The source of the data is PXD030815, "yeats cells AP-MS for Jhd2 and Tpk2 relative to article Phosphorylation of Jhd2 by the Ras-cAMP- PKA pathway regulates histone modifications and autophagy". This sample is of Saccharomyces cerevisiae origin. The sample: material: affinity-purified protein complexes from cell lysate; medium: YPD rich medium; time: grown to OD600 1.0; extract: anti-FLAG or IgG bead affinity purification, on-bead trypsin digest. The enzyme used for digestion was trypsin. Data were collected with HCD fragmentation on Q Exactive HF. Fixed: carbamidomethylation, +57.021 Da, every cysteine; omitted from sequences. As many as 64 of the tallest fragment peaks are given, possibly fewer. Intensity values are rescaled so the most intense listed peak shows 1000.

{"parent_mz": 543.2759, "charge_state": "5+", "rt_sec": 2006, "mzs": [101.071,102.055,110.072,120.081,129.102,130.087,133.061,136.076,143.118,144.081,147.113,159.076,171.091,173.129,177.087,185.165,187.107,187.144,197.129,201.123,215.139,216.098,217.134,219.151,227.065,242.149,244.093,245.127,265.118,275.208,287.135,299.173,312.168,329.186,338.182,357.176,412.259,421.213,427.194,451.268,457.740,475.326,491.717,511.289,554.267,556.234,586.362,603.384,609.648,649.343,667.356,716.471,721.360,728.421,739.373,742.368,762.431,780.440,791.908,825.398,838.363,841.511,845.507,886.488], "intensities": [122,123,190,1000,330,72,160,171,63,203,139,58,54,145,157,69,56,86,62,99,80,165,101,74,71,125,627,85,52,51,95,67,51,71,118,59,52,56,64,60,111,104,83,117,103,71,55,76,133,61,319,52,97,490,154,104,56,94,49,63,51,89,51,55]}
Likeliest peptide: LSHLSSNFPFVHENEEELQSLKK, 0.99
Mods: none
Formula: C121H186N32O39
Calculated mass: 2711.3555 Da
Precursor error: -4.6 ppm
Bond coverage: 13 of 22
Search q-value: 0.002
Taxon: Saccharomyces cerevisiae
Precursor neutral mass: 2711.343 Da
Explained peaks:
101.07 → Q immonium
102.06 → E immonium
110.07 → H immonium
120.08 → F immonium
129.10 → y1-H2O
130.09 → y1-NH3
147.11 → y1
173.13 → a2
201.12 → b2
217.13 → b4-H2O++
275.21 → y2
338.18 → b3
451.27 → b4
475.33 → y4
586.36 → y5-NH3
603.38 → y5
609.65 → y15+++
716.47 → y6
721.36 → b7-H2O
739.37 → b7
742.37 → y12++
791.91 → y13++
845.51 → y7